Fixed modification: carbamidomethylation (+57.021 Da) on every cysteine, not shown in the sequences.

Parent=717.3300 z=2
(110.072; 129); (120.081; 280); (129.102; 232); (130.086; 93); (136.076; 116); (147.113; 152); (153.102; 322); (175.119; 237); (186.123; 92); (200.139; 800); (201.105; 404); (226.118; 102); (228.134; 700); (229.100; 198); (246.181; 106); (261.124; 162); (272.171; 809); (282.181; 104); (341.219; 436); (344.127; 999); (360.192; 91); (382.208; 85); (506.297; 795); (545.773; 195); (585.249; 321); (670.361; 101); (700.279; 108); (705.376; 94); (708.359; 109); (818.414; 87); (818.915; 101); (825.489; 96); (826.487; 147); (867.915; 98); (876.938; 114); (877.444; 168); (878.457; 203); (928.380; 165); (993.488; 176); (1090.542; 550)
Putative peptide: PMDPN[Deamidated]GLSDPYVK (prob. 0.90)
Mods: deamidation on N5
Precursor mass error: -6.3 ppm
Neutral mass: 1432.645 Da
Residues the ladder does not order: P1-M2, G6-L7, S8-D9, P10-Y11
Fragment assignments: 129.102: y1-H2O; 130.086: y1-NH3; 136.076: Imm-Y; 147.113: y1; 201.105: a2; 229.100: b2; 246.181: y2; 261.124: internal-PY; 344.127: b3; 360.192: internal-PYV; 506.297: y4; 545.773: y10++; 585.249: internal-PN[Deamidated]GLSD; 708.359: y6; 878.457: y8; 928.380: b9; 993.488: y9; 1090.542: y10

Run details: The sample was prepared from Homo sapiens. Frag. method: HCD.